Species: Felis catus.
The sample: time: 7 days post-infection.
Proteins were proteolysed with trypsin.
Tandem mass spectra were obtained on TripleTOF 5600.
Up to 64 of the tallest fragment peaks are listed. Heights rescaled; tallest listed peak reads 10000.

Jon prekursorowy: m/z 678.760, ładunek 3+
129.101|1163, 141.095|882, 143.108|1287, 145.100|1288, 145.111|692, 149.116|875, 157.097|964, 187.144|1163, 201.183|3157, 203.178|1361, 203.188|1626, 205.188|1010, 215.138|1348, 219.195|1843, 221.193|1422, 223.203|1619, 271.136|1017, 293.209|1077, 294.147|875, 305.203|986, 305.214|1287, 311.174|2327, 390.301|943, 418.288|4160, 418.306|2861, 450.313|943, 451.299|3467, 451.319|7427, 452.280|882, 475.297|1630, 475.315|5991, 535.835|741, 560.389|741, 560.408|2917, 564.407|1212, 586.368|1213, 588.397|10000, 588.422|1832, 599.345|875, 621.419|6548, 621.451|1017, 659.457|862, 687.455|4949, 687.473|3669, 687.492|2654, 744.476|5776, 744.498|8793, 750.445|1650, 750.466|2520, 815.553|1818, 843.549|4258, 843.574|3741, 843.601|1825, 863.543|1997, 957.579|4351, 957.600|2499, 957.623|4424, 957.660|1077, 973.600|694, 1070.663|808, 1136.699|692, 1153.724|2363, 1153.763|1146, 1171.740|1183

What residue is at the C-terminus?
K, that is, lysine.

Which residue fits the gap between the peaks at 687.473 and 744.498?
A gap of 57.025 fits glycine (G), residue mass 57.021.

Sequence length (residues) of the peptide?
It has 14 residues.

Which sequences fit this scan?
(+304.21)-LGLVGVNLTLEGIK(+304.21) [99%]

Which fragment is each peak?
ion	m/z
int VG-CO	129.101
int VG	157.097
int LT-CO	187.144
int LT	215.138
tag ion	305.214
a1+	390.301
y1+	451.319
b2+	475.315
a3+	560.408
y2+	564.407
b3+	588.397
y3+	621.419
b4+	687.473
b5+	744.498
y4+	750.466
b6+	843.549
y5+	863.543
b7+	957.600
b9-H2O+	1153.724
b9+	1171.740

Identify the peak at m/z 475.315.
The peak at m/z 475.315 is b2+: the first 2 residues (LG), charge 1+.

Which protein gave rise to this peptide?
ATP-citrate synthase (ACLY, A0ABI8A244), residues 83 to 96.

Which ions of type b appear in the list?
b2, b3, b4, b5, b6, b7 and b9.